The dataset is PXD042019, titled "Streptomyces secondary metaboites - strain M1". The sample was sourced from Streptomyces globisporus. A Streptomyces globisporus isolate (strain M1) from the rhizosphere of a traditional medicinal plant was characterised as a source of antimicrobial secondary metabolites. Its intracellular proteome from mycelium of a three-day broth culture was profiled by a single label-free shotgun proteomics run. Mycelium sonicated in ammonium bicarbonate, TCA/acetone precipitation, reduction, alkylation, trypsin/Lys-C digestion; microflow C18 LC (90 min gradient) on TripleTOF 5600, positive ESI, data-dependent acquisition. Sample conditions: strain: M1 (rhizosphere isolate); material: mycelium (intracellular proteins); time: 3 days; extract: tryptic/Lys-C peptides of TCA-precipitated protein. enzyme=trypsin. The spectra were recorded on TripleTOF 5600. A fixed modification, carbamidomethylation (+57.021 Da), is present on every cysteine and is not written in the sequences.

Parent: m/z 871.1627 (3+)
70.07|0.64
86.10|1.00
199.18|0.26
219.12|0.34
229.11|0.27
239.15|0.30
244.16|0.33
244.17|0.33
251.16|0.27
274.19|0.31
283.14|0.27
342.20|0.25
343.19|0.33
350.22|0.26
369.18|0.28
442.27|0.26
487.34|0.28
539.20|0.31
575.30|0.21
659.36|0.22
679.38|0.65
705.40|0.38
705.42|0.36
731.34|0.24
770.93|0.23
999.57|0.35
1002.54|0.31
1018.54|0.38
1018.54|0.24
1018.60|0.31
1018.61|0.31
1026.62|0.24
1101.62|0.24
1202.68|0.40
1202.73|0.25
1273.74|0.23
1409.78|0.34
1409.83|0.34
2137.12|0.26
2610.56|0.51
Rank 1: HLVLDTPIELAPGQTVADALSLLPK - 0.90
Formula: C119H199N29O36
Cleavages seen: 6 of 24
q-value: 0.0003
From protein: GMP reductase (guaB1, A0ABN8V446)
Protein's organism: Streptomyces globisporus
Residues whose order the peaks leave open: H1-V3, L4-T6, P7-E9, L10-A11, P12-T15, V16-L23, P24-K25
Identified fragments:
70.07|0.64 <immonium P>
86.10|1.00 <immonium L/I>
199.18|0.26 <?>
219.12|0.34 <?>
229.11|0.27 <?>
239.15|0.30 <?>
244.16|0.33 <?>
244.17|0.33 <y2>
251.16|0.27 <?>
274.19|0.31 <?>
283.14|0.27 <PGQ internal>
342.20|0.25 <?>
343.19|0.33 <?>
350.22|0.26 <b3>
369.18|0.28 <?>
442.27|0.26 <?>
487.34|0.28 <?>
539.20|0.31 <?>
575.30|0.21 <?>
659.36|0.22 <?>
679.38|0.65 <b6>
705.40|0.38 <y14++>
705.42|0.36 <?>
731.34|0.24 <?>
770.93|0.23 <?>
999.57|0.35 <?>
1002.54|0.31 <?>
1018.54|0.38 <?>
1018.54|0.24 <b9>
1018.60|0.31 <?>
1018.61|0.31 <?>
1026.62|0.24 <y10>
1101.62|0.24 <?>
1202.68|0.40 <b11>
1202.73|0.25 <?>
1273.74|0.23 <?>
1409.78|0.34 <y14>
1409.83|0.34 <?>
2137.12|0.26 <?>
2610.56|0.51 <?>